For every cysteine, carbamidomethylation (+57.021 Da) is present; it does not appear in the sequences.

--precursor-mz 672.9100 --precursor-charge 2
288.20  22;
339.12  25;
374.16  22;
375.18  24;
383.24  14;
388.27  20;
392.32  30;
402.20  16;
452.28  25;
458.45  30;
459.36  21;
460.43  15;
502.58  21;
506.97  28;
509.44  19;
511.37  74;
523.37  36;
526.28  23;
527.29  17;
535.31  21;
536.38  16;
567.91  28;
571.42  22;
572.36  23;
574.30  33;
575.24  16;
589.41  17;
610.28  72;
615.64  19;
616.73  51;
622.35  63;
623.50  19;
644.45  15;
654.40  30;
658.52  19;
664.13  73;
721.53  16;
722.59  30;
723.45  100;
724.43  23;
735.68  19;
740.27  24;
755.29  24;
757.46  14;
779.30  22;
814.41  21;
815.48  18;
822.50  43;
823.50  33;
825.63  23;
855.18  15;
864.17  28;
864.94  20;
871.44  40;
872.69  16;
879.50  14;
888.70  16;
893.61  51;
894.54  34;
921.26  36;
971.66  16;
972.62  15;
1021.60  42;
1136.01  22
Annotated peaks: 374.16 [y3 +QAR] | 511.37 [y4 +H] | 610.28 [y5 +V] | 723.45 [y6 +L] | 822.50 [y7 +V] | 893.61 [y8 +A] | 1021.60 [y9 +Q] | 567.91 [y10^2+ +L] | 616.73 [y11^2+ +P] | 452.28 [b4] | 523.37 [b5 +A] | 622.35 [b6 +V] | 971.66 [b9 +LVH] | 664.13 [precursor-H2O^2+] | 623.50 [b6 isotope] | 724.43 [y6 isotope] | 894.54 [y8 isotope]
Best candidate: LPLQAVLVHQAR
Assignment confidence: 99%
Not ruled out: n/a
Modified residues: none
Precursor mass error: +1.3 ppm

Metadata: Sample species: Cutibacterium granulosum DSM 20700. The enzyme used for digestion was trypsin. Instrument: Orbitrap Fusion Lumos; fragmentation: CID. The fragment scans are low resolution (about ±0.5 m/z).